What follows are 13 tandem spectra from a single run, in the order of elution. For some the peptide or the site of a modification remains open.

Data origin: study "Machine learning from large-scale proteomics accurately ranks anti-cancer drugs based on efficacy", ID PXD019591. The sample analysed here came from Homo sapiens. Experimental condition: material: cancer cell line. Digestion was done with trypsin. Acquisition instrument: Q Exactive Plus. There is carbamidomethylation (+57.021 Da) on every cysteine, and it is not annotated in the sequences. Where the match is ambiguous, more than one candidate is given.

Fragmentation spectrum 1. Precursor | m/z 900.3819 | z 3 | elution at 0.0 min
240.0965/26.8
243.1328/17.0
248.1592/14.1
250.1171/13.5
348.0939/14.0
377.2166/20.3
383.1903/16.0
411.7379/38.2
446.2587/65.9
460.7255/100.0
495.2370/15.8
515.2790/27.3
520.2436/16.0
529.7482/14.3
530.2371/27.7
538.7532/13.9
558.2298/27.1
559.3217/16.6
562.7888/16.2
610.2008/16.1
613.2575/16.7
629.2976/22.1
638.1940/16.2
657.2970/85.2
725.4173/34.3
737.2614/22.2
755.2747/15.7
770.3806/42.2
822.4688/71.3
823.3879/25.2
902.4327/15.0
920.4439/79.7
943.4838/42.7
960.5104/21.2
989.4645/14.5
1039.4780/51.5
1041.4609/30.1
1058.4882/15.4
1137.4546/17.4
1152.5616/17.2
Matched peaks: 248.1592 (y2), 446.2587 (y4), 613.2575 (y5), 823.3879 (y7), 920.4439 (y8), 460.7255 (y8^2), 755.2747 (b6), 515.2790 (y5-H3PO4), 725.4173 (y7-H3PO4), 822.4688 (y8-H3PO4), 902.4327 (y8-H2O), 411.7379 (y8-H3PO4^2), 989.4645 (y9-H3PO4), 495.2370 (y9-H3PO4^2), 538.7532 (y10-H3PO4^2), 348.0939 (b3-H3PO4), 558.2298 (b5-H3PO4), 638.1940 (b5-H2O), 657.2970 (b6-H3PO4), 737.2614 (b6-H2O), 770.3806 (b7-H3PO4), 1137.4546 (b10-H2O), 243.1328 (internal-LE)
Sequence: T(ph)PS(ph)PLVLEGTIEQSS(ph)PPLS(ph)PTTK
ID confidence: strong
Close rivals: none in contention
Chemical formula: C105H179N25O49P4 | Precursor mass error: +0.2 ppm

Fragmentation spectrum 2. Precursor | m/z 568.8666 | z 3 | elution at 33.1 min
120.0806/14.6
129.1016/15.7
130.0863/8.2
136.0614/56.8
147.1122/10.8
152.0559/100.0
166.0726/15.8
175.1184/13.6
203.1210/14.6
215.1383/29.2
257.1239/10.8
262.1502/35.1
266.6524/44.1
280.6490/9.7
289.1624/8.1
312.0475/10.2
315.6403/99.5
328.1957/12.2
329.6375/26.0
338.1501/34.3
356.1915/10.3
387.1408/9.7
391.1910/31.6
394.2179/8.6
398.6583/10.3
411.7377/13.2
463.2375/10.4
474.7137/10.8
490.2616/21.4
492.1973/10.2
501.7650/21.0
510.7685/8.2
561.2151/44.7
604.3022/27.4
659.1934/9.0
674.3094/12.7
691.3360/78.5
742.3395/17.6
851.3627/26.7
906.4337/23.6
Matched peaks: 175.1184 (y1), 262.1502 (y2), 391.1910 (y3), 490.2616 (y4), 604.3022 (y5), 691.3360 (y6), 851.3627 (y7), 474.7137 (y8^2), 674.3094 (y6-NH3), 492.1973 (b4-H3PO4), 659.1934 (b5-H3PO4)
Sequence: S(ph)RS(ph)VS(ph)PCSNVESR
ID confidence: strong
Close rivals: none in contention
Chemical formula: C56H100N21O32P3S | Precursor mass error: +0.2 ppm | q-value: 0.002

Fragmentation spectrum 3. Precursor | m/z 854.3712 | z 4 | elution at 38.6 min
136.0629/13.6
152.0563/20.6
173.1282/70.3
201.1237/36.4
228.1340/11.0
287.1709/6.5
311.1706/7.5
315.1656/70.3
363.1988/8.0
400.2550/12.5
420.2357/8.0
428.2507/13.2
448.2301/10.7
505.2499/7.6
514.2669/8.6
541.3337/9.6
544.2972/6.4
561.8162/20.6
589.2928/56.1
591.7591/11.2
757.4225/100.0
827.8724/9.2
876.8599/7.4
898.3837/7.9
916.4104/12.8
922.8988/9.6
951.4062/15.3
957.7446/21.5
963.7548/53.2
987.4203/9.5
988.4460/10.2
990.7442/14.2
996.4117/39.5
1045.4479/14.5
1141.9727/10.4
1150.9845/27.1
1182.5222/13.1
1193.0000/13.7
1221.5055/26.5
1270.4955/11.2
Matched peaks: 363.1988 (y3), 589.2928 (y5), 876.8599 (y16^2), 1270.4955 (y23^2), 996.4117 (y27^3), 201.1237 (b2), 315.1656 (b3), 428.2507 (b4), 916.4104 (y9-H3PO4), 1045.4479 (y10-H3PO4), 1182.5222 (y11-H3PO4), 591.7591 (y11-H3PO4^2), 827.8724 (y16-H3PO4^2), 951.4062 (y18-H3PO4^2), 1193.0000 (y22-H3PO4^2), 1221.5055 (y23-H3PO4^2), 173.1282 (a2), 287.1709 (a3), 400.2550 (a4), 228.1340 (internal-LN), 311.1706 (internal-PVN), 448.2301 (internal-PVNH), 505.2499 (internal-PVNHG)
Sequence: SLNIPVNHGPQEESCGSSQLHENSGS(ph)PETSR
ID confidence: moderate
Close rivals: SLNIPVNHGPQEESCGSSQLHENS(ph)GSPETSR (very weak)

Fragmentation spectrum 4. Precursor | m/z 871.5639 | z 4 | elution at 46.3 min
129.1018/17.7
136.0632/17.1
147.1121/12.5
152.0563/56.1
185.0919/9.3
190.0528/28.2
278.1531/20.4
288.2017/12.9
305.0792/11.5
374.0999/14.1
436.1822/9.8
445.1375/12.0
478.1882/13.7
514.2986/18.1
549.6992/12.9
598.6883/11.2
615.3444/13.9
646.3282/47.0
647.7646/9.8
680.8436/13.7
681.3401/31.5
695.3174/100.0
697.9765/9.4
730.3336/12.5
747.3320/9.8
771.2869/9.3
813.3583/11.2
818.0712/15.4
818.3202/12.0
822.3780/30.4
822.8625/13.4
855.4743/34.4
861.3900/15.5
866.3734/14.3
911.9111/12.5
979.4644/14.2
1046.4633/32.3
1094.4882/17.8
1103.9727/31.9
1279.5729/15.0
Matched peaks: 147.1121 (y1), 278.1531 (y2), 647.7646 (y10^2), 747.3320 (y12^2), 861.3900 (y14^2), 911.9111 (y15^2), 129.1018 (y1-H2O), 1046.4633 (y18-H3PO4^2), 1103.9727 (y19-H3PO4^2), 771.2869 (b7-H3PO4), 598.6883 (b10-H3PO4^2)
Sequence: GRES(ph)DEDT(ph)EDAS(ph)ETDLAKHDEEDYVEMK
ID confidence: moderate
Close rivals: none in contention

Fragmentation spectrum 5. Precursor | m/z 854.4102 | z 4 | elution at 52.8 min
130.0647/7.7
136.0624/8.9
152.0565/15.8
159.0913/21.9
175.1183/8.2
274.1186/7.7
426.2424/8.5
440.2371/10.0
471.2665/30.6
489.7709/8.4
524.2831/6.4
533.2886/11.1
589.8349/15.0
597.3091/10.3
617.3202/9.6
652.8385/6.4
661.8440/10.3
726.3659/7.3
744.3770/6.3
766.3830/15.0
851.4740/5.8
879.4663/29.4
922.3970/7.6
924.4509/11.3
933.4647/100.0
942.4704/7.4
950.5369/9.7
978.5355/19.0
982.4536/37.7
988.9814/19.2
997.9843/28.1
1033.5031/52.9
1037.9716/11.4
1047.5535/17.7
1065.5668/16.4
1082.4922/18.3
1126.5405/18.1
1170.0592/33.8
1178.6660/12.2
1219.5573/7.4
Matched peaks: 175.1183 (y1), 471.2665 (y4), 982.4536 (y17^2), 1082.4922 (y19^2), 766.3830 (b8), 879.4663 (b9), 440.2371 (b9^2), 978.5355 (b10), 489.7709 (b10^2), 1065.5668 (b11), 533.2886 (b11^2), 661.8440 (b13^2), 726.3659 (b14^2), 597.3091 (y6-H3PO4), 744.3770 (y7-H3PO4), 933.4647 (y17-H3PO4^2), 997.9843 (y18-H3PO4^2), 1037.9716 (y18-H2O^2), 1033.5031 (y19-H3PO4^2), 1126.5405 (y20-H3PO4^2), 1170.0592 (y21-H3PO4^2), 1047.5535 (b11-H2O), 524.2831 (b11-H2O^2), 617.3202 (b12-H2O^2), 652.8385 (b13-H2O^2), 851.4740 (a9), 950.5369 (a10), 274.1186 (internal-SW), 159.0913 (W immonium)
Sequence: EGRPPATGLVSWAEPEQRPEASVQFGS(ph)PQAR
ID confidence: strong
Close rivals: none in contention
Chemical formula: C145H225N44O50P | Precursor mass error: -1.1 ppm

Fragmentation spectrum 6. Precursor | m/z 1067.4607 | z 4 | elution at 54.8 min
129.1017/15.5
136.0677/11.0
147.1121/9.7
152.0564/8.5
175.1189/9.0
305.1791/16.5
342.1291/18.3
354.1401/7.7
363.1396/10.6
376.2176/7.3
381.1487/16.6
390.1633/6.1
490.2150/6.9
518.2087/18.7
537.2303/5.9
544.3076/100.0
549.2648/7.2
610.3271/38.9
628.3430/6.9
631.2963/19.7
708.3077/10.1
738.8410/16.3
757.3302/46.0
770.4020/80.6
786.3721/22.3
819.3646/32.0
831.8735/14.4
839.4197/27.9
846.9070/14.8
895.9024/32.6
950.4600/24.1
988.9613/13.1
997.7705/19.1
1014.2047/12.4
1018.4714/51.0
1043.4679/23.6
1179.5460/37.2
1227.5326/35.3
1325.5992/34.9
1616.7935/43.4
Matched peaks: 147.1121 (y1), 305.1791 (y3), 376.2176 (y4), 544.3076 (y6), 770.4020 (y8), 1325.5992 (y12), 381.1487 (b3), 518.2087 (b4), 631.2963 (b5), 129.1017 (y1-H2O), 839.4197 (y9-H3PO4), 1616.7935 (y15-H3PO4), 363.1396 (b3-H2O), 757.3302 (b7-H3PO4), 549.2648 (b10-H3PO4^2), 738.8410 (b13-H3PO4^2), 831.8735 (b15-H3PO4^2), 895.9024 (b16-H3PO4^2), 490.2150 (a4), 354.1401 (internal-THD), 390.1633 (internal-PYE), 537.2303 (internal-PYEF)
Sequence: DQHHLGS(ph)PSRLS(ph)VGEQPDVTHDPYEFLQS(ph)PEPAASAK
ID confidence: weak
Close rivals: DQHHLGS(ph)PS(ph)RLSVGEQPDVTHDPYEFLQS(ph)PEPAASAK (very weak)

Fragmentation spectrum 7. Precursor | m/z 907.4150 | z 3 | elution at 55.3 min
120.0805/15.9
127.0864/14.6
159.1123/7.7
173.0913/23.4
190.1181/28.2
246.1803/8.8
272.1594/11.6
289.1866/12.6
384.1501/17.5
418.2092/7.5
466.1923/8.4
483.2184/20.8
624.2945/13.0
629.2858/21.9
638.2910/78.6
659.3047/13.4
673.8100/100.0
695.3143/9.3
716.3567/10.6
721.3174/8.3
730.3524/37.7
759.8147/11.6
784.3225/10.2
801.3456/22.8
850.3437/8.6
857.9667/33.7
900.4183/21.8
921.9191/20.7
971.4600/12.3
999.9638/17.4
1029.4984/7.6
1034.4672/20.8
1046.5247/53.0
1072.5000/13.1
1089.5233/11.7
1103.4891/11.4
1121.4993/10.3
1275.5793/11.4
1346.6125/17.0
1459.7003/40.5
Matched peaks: -
Sequence: unknown

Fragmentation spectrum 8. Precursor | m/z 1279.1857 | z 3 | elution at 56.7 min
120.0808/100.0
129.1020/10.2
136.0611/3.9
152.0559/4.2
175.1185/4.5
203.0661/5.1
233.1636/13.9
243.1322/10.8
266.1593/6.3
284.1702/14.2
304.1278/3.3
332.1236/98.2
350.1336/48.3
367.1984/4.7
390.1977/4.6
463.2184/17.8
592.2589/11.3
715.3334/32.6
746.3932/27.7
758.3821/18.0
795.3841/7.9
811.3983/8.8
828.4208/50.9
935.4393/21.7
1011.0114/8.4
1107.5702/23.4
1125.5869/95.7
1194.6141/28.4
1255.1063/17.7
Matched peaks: 284.1702 (y2), 715.3334 (y6), 828.4208 (y7), 1125.5869 (y10), 795.3841 (y14^2), 203.0661 (b2), 350.1336 (b3), 463.2184 (b4), 592.2589 (b5), 129.1020 (y1-H2O), 266.1593 (y2-H2O), 811.3983 (y7-NH3), 1107.5702 (y10-H2O), 1194.6141 (y11-H2O), 746.3932 (y14-H3PO4^2), 935.4393 (y17-H3PO4^2), 332.1236 (b3-H2O), 243.1322 (internal-IE), 120.0808 (F immonium)
Sequence: DSFIENS(ph)SSNCTSGSSKPNS(ph)PS(ph)ISPSILSNTEHK
ID confidence: very weak
Close rivals: DSFIENSS(ph)SNCTSGSSKPNS(ph)PS(ph)ISPSILSNTEHK (very weak); DSFIENS(ph)S(ph)SNCTSGSSKPNSPSIS(ph)PSILSNTEHK (very weak); DSFIENS(ph)SSNCTSGSSKPNSPS(ph)IS(ph)PSILSNTEHK (very weak)

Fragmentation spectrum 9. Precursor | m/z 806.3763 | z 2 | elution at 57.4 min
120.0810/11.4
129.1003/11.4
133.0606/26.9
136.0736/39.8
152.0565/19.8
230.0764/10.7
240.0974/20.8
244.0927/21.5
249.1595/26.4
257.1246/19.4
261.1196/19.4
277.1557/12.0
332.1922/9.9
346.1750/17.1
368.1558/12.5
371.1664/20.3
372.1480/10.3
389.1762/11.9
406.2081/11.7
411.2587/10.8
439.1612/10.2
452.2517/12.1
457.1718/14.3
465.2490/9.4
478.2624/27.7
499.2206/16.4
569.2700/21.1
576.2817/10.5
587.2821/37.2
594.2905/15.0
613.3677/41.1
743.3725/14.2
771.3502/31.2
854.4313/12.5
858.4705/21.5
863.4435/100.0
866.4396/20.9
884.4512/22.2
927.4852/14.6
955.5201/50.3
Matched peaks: 133.0606 (y1), 261.1196 (y2), 389.1762 (y3), 927.4852 (y8), 244.0927 (y2-NH3), 371.1664 (y3-H2O), 372.1480 (y3-NH3), 587.2821 (b6-H3PO4), 884.4512 (b9-H3PO4), 411.2587 (internal-PTVI), 136.0736 (Y immonium)
Sequence: LSPGS(ph)YPTVIQQQN
ID confidence: weak
Close rivals: LS(ph)PGSYPTVIQQQN (very weak)

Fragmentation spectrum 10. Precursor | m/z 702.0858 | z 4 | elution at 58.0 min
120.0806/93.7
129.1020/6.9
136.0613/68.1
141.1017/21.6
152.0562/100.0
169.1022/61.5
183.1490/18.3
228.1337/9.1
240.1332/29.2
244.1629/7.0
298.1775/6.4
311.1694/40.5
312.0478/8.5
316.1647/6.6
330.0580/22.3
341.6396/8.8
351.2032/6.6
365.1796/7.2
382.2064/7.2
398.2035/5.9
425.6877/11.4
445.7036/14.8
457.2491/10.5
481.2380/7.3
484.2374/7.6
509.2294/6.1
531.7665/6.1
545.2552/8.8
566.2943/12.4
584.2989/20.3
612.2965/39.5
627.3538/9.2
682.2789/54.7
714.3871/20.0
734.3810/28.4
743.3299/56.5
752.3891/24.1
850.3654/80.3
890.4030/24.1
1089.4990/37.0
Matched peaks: 244.1629 (y2), 682.2789 (y6), 341.6396 (y6^2), 850.3654 (y8), 425.6877 (y8^2), 1089.4990 (y11), 545.2552 (y11^2), 298.1775 (b3), 484.2374 (b5), 612.2965 (b6), 743.3299 (b7), 890.4030 (b8), 129.1020 (y1-H2O), 584.2989 (y6-H3PO4), 752.3891 (y8-H3PO4), 351.2032 (b4-H2O), 183.1490 (a2), 240.1332 (internal-APA), 311.1694 (internal-PVN), 382.2064 (internal-APVN), 398.2035 (internal-PVNS), 120.0806 (F immonium)
Sequence: PISADQMFVSAPVNSTAPAAPAPSSS(ph)PK
ID confidence: moderate
Close rivals: PISADQMFVSAPVNSTAPAAPAPSS(ph)SPK (very weak); PISADQMFVSAPVNSTAPAAPAPS(ph)SSPK (very weak)

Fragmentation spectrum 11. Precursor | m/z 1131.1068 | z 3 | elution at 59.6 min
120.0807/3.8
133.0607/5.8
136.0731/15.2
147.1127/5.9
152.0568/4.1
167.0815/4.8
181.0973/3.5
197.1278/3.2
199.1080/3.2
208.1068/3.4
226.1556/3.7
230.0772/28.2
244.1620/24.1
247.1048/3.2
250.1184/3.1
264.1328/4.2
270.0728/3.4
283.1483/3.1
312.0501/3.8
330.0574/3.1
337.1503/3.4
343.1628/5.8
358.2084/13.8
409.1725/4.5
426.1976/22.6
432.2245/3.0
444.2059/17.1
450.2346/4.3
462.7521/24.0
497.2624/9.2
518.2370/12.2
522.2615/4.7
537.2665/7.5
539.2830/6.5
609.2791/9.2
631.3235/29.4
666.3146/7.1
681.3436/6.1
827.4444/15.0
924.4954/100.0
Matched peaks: 147.1127 (y1), 244.1620 (y2), 358.2084 (y3), 518.2370 (y4), 631.3235 (y5), 827.4444 (y7), 924.4954 (y8), 462.7521 (y8^2), 226.1556 (y2-H2O), 497.2624 (y9-H3PO4^2), 444.2059 (b4-H3PO4), 181.0973 (internal-PT-H2O), 197.1278 (internal-PV), 199.1080 (internal-PT), 409.1725 (internal-FSSS), 681.3436 (internal-PPVLCN), 120.0807 (F immonium), 136.0731 (Y immonium)
Sequence: RSS(ph)MS(ph)SCGSSGYFSSSPTLSSS(ph)PPVLCNPK
ID confidence: very weak
Close rivals: RS(ph)SMS(ph)SCGSSGYFSSSPTLSSS(ph)PPVLCNPK (very weak); RSS(ph)MS(ph)SCGSSGYFSSS(ph)PTLSSSPPVLCNPK (very weak); RS(ph)S(ph)MSSCGSSGYFSSSPTLSSS(ph)PPVLCNPK (very weak)

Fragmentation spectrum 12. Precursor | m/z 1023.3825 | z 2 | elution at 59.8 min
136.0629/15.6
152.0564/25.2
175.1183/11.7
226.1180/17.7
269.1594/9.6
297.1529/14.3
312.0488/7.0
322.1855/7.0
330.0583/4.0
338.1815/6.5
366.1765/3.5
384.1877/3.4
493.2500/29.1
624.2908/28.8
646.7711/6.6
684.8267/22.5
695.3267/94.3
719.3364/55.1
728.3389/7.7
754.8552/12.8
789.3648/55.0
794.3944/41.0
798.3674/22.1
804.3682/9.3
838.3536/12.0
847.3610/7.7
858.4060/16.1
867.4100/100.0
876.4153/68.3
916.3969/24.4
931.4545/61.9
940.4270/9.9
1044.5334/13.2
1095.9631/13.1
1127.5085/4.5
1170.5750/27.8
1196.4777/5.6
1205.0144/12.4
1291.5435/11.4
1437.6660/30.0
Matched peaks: 175.1183 (y1), 322.1855 (y2), 493.2500 (y4), 624.2908 (y5), 695.3267 (y6), 794.3944 (y7), 931.4545 (y8), 1044.5334 (y9), 1170.5750 (y11-H3PO4), 226.1180 (b3-H3PO4), 297.1529 (b4-H3PO4), 384.1877 (b5-H3PO4)
Sequence: VGS(ph)ASS(ph)EGS(ph)IHVAMGNFR
ID confidence: weak
Close rivals: VGSAS(ph)S(ph)EGS(ph)IHVAMGNFR (very weak); VGS(ph)AS(ph)SEGS(ph)IHVAMGNFR (very weak)

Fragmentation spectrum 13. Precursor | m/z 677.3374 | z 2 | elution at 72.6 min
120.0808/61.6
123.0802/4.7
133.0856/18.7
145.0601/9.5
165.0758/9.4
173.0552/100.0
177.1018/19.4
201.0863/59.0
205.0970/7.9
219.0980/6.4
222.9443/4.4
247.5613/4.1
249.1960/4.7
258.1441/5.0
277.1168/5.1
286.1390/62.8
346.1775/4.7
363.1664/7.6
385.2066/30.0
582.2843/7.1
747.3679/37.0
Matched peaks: 219.0980 (y2), 173.0552 (b1), 286.1390 (b2), 385.2066 (b3), 747.3679 (b6), 201.0863 (y2-H2O), 582.2843 (b5-H2O), 145.0601 (a1), 258.1441 (a2), 177.1018 (internal-GF-CO), 205.0970 (internal-GF), 277.1168 (internal-FE), 363.1664 (internal-TNF), 120.0808 (F immonium)
Sequence: (carb)-EIVTNFLAGFEA
ID confidence: weak
Close rivals: none in contention